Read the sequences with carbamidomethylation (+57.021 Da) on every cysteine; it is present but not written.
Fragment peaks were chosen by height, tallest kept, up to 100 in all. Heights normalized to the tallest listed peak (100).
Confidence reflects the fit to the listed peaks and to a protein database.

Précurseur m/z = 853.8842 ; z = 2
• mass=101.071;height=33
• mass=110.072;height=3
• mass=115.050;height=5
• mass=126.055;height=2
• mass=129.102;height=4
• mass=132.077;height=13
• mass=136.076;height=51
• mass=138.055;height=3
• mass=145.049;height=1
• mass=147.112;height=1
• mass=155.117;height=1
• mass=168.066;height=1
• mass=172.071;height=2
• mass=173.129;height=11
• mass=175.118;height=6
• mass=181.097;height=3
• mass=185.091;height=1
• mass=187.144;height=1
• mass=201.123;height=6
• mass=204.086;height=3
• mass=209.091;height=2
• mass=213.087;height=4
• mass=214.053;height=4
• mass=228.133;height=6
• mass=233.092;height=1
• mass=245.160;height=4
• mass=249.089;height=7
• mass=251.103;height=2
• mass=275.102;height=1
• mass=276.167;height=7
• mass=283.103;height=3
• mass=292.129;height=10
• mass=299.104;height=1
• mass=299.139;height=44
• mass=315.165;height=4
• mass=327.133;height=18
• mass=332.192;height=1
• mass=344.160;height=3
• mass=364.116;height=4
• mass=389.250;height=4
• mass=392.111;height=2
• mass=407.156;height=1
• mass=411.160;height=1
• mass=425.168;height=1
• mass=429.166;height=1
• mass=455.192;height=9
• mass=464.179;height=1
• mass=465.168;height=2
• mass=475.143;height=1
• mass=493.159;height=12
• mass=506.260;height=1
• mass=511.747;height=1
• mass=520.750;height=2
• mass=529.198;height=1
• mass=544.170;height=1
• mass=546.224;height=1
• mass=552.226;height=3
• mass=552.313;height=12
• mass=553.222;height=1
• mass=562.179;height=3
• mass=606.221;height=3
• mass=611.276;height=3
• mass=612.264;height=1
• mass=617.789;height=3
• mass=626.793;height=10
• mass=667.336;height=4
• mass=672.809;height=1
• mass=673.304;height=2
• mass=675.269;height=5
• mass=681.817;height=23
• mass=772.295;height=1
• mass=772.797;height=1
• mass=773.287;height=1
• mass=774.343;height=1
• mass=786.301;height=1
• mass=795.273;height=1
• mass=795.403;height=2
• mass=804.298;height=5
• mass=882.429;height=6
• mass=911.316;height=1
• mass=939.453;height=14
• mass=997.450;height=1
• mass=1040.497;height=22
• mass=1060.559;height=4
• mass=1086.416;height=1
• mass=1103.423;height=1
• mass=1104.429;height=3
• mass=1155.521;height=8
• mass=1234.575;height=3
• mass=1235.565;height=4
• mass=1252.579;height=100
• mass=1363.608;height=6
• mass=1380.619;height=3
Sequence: YYQPDTGSQDYITR, probability 99%
Modified residues: none
Chemical formula: C75H107N19O27
Calculated monoisotopic mass: 1705.7584 Da
Precursor mass error: -2.7 ppm
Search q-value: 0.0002
Stretches of unproven order: none
Matched peaks:
  175.118 y1+
  276.167 y2+
  389.250 y3+
  552.313 y4+
  667.336 y5+
  795.403 y6+
  882.429 y7+
  939.453 y8+
  1040.497 y9+
  520.750 y9++
  1155.521 y10+
  1252.579 y11+
  626.793 y11++
  327.133 b2+
  455.192 b3+
  511.747 y9-H2O++
  1234.575 y11-H2O+
  1235.565 y11-NH3+
  617.789 y11-H2O++
  1363.608 y12-NH3+
  681.817 y12-H2O++
  299.139 a2+
  185.091 int(PD-CO)
  213.087 int(PD)
  292.129 int(YQ)
  407.156 int(QDY)
  101.071 immonium Q
  136.076 immonium Y

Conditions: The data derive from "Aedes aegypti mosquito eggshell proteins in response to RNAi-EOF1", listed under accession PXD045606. The analysed material came from Aedes aegypti aegypti. Experimental condition: material: eggshell from mature ovarian follicles; extract: 6 M guanidine hydrochloride extraction, gel band; time: 4 days after blood meal. Protease used: trypsin. Acquisition instrument: Q Exactive Plus.